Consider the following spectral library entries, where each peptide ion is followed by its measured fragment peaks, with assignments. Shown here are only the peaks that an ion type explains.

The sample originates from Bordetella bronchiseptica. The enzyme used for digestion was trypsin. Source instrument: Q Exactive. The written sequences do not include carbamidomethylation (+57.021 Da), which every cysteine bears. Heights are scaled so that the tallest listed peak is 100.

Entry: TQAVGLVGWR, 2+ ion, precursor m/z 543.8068
x: 101.071, ab: 16, id: imm. Q
x: 129.102, ab: 31, id: VG-CO internal
x: 143.117, ab: 13, id: AV-CO internal
x: 157.095, ab: 6, id: VG internal
x: 158.092, ab: 7, id: y1-NH3
x: 159.091, ab: 10, id: imm. W
x: 171.113, ab: 10, id: AV internal
x: 175.118, ab: 47, id: y1
x: 200.103, ab: 6, id: QA internal
x: 228.134, ab: 8, id: AVG internal
x: 230.113, ab: 100, id: b2
x: 283.140, ab: 13, id: b3-H2O
x: 301.150, ab: 36, id: b3
x: 401.191, ab: 9, id: y3-NH3
x: 418.217, ab: 11, id: y3
x: 517.288, ab: 14, id: y4
x: 630.373, ab: 7, id: y5
x: 687.393, ab: 47, id: y6
x: 786.468, ab: 27, id: y7
x: 857.498, ab: 75, id: y8
Conf.: 0.99